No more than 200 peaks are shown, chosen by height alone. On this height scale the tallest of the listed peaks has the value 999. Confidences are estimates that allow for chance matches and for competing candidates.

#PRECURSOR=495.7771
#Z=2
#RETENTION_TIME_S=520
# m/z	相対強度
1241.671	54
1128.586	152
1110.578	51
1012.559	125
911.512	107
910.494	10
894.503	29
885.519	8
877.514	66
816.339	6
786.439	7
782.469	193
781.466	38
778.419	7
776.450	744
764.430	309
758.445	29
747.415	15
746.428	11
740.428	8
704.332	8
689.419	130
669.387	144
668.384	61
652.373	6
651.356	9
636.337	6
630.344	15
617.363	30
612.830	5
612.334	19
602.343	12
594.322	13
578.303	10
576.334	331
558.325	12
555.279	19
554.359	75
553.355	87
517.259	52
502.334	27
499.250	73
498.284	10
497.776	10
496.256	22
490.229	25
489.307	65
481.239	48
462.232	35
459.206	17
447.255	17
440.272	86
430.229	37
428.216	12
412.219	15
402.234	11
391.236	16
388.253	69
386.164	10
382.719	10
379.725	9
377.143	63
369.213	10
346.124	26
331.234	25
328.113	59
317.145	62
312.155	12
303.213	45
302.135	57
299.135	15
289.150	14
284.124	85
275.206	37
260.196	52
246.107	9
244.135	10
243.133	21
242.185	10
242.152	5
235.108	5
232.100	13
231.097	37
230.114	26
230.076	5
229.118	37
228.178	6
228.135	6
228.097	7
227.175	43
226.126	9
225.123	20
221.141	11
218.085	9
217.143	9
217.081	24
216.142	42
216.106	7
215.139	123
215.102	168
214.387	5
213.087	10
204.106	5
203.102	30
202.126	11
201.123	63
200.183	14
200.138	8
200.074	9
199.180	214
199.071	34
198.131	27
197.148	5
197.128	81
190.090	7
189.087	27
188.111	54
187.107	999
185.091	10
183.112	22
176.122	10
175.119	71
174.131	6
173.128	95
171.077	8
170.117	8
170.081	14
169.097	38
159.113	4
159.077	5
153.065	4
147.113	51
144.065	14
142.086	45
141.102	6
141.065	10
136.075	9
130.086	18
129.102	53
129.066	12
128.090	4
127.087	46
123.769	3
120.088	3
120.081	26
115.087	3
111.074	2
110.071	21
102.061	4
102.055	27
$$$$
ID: DVSLSTGAIK (99%)
Modifications: none; Elemental formula: C42H75N11O16; Calculated mass: 989.5393 Da; Error: +0.3 ppm; Explained intensity: 47%; Bonds covered: 8 of 9; Neutral mass: 989.540 Da; Order not fixed by the main ion series: D1-V2
What each peak is: 147.11 y1; 260.20 y2; 331.23 y3; 388.25 y4; 489.31 y5; 576.33 y6; 689.42 y7; 776.45 y8; 215.10 b2; 302.14 b3; 129.10 y1-H2O; 130.09 y1-NH3; 242.19 y2-H2O; 558.33 y6-H2O; 758.45 y8-H2O; 379.73 y8-H2O(2+); 284.12 b3-H2O; 187.11 a2; 129.07 internal-GA; 141.07 internal-TG-H2O; 159.08 internal-TG; 171.08 internal-ST-H2O; 173.13 internal-SL-CO; 183.11 internal-SL-H2O; 189.09 internal-ST; 201.12 internal-SL; 228.10 internal-STG-H2O; 230.11 internal-TGA; 242.15 internal-GAI; 246.11 internal-STG; 317.15 internal-STGA; 174.13 internal-SL-CO+i; 188.11 a2+i; 190.09 internal-ST+i; 202.13 internal-SL+i; 216.11 b2+i

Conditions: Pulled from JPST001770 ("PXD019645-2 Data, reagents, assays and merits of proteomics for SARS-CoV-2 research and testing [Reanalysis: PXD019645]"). Proteins were proteolysed with trypsin. Instrument used: Orbitrap Fusion Lumos.